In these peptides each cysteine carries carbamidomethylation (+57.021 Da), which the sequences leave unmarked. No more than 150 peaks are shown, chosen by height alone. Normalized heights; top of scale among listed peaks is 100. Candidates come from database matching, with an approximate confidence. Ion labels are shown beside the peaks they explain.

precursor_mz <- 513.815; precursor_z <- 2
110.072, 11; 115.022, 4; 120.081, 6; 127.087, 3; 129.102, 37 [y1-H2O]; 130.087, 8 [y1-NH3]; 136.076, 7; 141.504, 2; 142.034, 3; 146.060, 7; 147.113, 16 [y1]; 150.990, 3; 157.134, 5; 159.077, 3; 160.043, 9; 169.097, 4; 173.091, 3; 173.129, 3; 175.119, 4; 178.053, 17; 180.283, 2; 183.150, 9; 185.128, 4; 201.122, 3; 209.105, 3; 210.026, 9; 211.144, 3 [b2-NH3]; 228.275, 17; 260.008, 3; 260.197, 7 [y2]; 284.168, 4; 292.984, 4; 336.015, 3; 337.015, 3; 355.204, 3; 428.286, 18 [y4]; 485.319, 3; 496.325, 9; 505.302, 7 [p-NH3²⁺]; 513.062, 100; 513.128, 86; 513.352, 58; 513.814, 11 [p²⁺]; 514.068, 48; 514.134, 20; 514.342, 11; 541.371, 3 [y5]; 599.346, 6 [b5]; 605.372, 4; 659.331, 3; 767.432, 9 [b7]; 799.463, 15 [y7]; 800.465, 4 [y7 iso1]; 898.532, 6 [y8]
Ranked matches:
1) KVEEIPAIK, probability 60%
2) KVEELPAIK, probability 35%
The sequence fits with Ile and with Leu.

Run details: The origin of the sample is Temnothorax nylanderi. The enzyme used for digestion was trypsin. Mass spectrometer: Q Exactive HF. Fragmentation method: HCD.